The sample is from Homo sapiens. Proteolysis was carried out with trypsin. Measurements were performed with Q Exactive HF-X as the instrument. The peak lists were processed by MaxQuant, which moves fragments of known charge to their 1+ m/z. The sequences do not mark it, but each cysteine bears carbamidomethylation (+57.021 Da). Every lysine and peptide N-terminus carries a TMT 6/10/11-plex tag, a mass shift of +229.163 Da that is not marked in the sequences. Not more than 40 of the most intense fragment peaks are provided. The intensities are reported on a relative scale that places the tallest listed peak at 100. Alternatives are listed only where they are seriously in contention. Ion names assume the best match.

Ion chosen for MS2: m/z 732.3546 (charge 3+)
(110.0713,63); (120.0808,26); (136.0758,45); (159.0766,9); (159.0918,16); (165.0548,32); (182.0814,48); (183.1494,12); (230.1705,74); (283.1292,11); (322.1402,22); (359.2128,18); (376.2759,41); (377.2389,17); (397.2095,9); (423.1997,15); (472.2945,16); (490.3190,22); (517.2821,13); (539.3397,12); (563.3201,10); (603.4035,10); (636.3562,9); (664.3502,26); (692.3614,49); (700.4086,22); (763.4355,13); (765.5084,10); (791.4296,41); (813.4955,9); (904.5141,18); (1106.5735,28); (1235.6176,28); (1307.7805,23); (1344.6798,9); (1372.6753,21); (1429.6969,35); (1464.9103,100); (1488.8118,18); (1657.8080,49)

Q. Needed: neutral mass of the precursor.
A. It is 2194.042 Da, since (m/z − 1.00728) × 3 gives that value.

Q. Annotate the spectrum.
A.
182.0814 y1 +Y
283.1292 y2 +T
377.2389 b1 +F
563.3201 b2 +W
692.3614 b3 +E
791.4296 b4 +V
904.5141 b5 +I
1106.5735 b7 +SD
1235.6176 b8 +E
1372.6753 b9 +H
1429.6969 b10 +G
1657.8080 b12 +ID
322.1402 y3-H2O
763.4355 a4
1344.6798 a9
159.0766 int TG
423.1997 int HGID
110.0713 imm H
120.0808 imm F
136.0758 imm Y
159.0918 imm W
230.1705 tag ion

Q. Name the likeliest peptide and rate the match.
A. FWEVISDEHGIDPTGTY (prob. 99%)

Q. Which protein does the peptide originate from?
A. Tubulin beta-4A chain (TUBB4A, P04350), residues 20 to 36 (shared; other genes: 2).

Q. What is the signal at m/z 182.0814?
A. The signal at m/z 182.0814 is annotated y1: the last residue (Y), charge 1+.